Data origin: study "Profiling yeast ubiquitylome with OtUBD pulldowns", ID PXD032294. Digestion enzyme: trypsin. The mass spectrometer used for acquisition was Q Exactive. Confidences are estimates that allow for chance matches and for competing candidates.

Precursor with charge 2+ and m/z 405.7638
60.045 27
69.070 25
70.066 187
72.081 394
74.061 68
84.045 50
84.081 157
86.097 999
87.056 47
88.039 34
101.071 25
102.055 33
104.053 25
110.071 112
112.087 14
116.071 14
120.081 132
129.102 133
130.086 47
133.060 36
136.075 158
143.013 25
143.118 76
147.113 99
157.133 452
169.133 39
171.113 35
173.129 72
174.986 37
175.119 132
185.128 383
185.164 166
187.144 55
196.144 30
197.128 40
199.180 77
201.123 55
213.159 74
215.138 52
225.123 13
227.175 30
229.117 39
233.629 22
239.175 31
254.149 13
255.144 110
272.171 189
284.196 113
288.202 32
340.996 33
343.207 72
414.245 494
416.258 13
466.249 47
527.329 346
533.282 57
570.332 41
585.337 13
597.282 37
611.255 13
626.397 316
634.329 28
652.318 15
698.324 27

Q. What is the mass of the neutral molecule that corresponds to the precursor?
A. Multiplying (m/z − 1.00728) by 2 gives a neutral mass of 809.513 Da.

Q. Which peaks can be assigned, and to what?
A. imm(P) (70.07), imm(V) (72.08), imm(L/I) (86.10), imm(R-NH3) (112.09), a2 (157.13), y1 (175.12), b2 (185.13), int(IV-CO) (185.16), int(IV) (213.16), y2-NH3 (255.14), y2 (272.17), b3 (284.20), y3 (343.21), y4 (414.25), y5 (527.33), y6 (626.40)

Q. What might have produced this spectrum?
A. AIVIAAPR
How sure: 0.99

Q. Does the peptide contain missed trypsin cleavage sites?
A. No, none.

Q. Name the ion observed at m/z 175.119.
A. For m/z 175.119, the assignment is y1: the last residue (R), charge 1+.

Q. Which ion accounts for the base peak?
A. m/z 86.097 is labelled imm(L/I), which refers to the immonium ion of leucine or isoleucine.

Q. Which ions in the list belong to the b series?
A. b2 and b3.